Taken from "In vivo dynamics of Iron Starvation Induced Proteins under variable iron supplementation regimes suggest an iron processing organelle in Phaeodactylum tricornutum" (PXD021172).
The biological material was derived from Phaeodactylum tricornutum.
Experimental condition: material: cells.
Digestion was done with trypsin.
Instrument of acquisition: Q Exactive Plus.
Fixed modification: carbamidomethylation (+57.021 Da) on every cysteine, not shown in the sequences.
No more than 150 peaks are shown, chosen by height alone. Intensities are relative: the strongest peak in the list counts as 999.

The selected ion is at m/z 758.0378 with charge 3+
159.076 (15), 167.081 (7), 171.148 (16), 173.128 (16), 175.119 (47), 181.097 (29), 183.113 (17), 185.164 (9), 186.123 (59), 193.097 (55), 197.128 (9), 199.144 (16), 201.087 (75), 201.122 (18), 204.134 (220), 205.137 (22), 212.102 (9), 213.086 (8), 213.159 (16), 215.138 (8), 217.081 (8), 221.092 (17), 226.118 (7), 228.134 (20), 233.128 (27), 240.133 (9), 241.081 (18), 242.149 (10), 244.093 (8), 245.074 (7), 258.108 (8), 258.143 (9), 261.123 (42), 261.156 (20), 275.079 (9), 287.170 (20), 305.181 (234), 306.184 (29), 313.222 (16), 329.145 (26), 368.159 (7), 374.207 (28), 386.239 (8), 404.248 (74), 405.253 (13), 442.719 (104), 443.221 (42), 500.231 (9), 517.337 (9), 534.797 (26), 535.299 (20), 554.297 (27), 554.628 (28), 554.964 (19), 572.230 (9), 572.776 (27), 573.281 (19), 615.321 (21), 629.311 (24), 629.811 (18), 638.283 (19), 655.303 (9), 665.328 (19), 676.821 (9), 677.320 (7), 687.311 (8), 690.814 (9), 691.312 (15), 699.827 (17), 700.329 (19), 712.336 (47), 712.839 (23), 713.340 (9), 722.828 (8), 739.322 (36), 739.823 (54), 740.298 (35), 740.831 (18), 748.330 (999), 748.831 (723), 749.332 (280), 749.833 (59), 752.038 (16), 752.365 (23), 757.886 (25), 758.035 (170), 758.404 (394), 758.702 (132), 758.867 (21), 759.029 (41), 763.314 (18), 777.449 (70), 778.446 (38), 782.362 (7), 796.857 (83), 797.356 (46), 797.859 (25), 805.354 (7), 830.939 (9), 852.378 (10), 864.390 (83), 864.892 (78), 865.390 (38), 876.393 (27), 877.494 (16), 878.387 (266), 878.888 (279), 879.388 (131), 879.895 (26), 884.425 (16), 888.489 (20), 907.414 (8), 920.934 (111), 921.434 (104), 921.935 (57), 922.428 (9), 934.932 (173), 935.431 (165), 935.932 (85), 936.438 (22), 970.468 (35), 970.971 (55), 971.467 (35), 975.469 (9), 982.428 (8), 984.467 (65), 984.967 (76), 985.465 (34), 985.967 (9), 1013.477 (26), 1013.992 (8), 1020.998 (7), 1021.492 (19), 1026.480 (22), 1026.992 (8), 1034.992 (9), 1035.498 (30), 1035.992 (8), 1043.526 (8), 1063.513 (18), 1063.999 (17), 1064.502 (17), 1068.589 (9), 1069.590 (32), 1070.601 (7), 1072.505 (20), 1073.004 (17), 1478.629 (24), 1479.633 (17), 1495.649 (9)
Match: GYFEDRRPSSNADPYIVTGK
Conf.: 0.90
PTMs: none
Precursor error: -0.2 ppm
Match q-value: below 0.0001
Taxon: Phaeodactylum tricornutum
Residues the ladder does not order: G1-Y2, E4-D5, R6-P8, S9-N11, G19-K20
Explained peaks:
mz,ion
159.076,internal TG
173.128,internal VT-CO
183.113,internal VT-H2O
185.164,internal IV-CO
186.123,y_2-H2O
193.097,a_2
201.122,internal VT
204.134,y_2
205.137,y_2 M+1
213.086,internal DP
213.159,internal IV
217.081,internal ED-CO
221.092,b_2
233.128,internal PY-CO
240.133,internal VTG-H2O
245.074,internal ED
258.143,internal VTG
261.123,internal PY
287.170,y_3-H2O
305.181,y_3
306.184,y_3 M+1
368.159,b_3
374.207,internal PYI
386.239,y_4-H2O
404.248,y_4
405.253,y_4 M+1
517.337,y_5
572.230,internal PSSNAD
655.303,b_11^2+
690.814,b_12^2+
691.312,b_12^2+ M+1
739.322,b_13-H2O^2+
739.823,b_13-NH3^2+
748.330,b_13^2+
748.831,b_13^2+ M+1
749.332,b_13^2+ M+2
749.833,b_13^2+ M+3
752.038,prec-H2O^3+
758.035,prec^3+
777.449,y_7
778.446,y_7 M+1
796.857,b_14^2+
797.356,b_14^2+ M+1
797.859,b_14^2+ M+2
830.939,y_15^2+
878.387,b_15^2+
878.888,b_15^2+ M+1
879.388,b_15^2+ M+2
879.895,b_15^2+ M+3
934.932,b_16^2+
935.431,b_16^2+ M+1
935.932,b_16^2+ M+2
936.438,b_16^2+ M+3
984.467,b_17^2+
984.967,b_17^2+ M+1
985.465,b_17^2+ M+2
985.967,b_17^2+ M+3
1021.492,b_8
1026.480,b_18-NH3^2+
1034.992,b_18^2+
1478.629,b_13-NH3
1479.633,b_13-NH3 M+1
1495.649,b_13